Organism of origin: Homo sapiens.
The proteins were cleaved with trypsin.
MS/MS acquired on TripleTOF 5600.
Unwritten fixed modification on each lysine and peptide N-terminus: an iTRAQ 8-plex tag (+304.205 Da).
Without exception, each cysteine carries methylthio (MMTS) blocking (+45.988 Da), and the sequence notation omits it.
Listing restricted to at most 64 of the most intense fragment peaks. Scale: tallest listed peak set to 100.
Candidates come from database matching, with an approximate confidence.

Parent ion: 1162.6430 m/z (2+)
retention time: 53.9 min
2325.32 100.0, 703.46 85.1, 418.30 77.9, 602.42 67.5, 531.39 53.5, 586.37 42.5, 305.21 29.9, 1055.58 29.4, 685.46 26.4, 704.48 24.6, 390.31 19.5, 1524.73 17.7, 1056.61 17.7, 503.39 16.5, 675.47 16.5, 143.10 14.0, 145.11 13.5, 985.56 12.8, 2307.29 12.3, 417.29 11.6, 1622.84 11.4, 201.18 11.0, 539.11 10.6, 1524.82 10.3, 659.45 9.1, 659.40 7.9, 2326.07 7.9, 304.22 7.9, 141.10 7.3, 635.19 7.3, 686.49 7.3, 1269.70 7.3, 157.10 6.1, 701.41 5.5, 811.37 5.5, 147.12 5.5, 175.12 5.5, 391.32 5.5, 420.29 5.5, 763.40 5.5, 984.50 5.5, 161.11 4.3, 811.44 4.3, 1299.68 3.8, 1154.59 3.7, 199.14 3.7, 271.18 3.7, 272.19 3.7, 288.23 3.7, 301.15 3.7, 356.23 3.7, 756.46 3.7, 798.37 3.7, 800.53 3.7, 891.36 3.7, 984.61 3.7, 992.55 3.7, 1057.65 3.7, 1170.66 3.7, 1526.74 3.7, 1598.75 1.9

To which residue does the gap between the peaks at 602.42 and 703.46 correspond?
The difference is 101.04, which corresponds to threonine (T), residue mass 101.05.

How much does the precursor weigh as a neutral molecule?
2323.271 Da; that is (m/z − 1.00728) times 2.

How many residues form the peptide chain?
Peptide length = 19 residues.

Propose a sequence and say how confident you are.
ILATPPQEDAPSVDIANIR
Posterior probability: 0.99

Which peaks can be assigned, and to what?
175.12: y1, 586.37: y5, 701.41: y6, 1055.58: y10, 418.30: b1, 531.39: b2, 602.42: b3, 703.46: b4, 800.53: b5, 1269.70: b9, 1524.82: b12, 271.18: y2-NH3, 685.46: b4-H2O, 390.31: a1, 503.39: a2, 675.47: a4, 305.21: cleaved tag

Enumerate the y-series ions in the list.
y1, y5, y6 and y10.